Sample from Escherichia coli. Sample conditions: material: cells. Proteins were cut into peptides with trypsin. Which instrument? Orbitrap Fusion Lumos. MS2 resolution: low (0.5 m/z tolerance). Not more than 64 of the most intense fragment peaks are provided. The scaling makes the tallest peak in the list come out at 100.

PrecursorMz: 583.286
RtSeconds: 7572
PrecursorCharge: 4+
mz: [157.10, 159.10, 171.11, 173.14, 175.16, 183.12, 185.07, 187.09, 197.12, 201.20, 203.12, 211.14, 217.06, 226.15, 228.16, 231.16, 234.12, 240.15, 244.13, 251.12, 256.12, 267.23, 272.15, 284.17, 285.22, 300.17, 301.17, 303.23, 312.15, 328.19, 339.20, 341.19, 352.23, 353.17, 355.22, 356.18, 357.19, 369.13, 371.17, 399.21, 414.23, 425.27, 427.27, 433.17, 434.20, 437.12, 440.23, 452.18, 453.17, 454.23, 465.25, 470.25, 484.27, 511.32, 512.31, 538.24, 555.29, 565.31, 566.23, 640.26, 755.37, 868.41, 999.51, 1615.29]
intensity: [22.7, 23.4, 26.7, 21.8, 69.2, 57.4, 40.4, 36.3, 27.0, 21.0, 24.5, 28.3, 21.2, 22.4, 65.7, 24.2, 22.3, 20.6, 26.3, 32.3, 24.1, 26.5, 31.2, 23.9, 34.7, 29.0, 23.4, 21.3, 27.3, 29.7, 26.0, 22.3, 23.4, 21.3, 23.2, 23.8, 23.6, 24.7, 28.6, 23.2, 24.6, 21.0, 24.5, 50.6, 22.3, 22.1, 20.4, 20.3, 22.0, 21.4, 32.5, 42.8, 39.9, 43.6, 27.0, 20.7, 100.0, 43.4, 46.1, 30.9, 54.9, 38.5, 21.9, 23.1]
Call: IGENPGYDPLQFMLDEAHKR 0.99
Share of listed intensity explained: 25%
Cleavages seen: 11 of 19
Measured neutral mass: 2329.115 Da
Order not fixed by the main ion series: I1-G2, P5-F12
What each peak is:
157.10 → y1-18
171.11 → b2
175.16 → y1
256.12 → y4(2+) or b5(2+)
272.15 → a3
285.22 → y2-18
300.17 → b3
303.23 → y2
414.23 → b4
440.23 → y3
511.32 → y4
640.26 → y5
755.37 → y6
868.41 → y7
999.51 → y8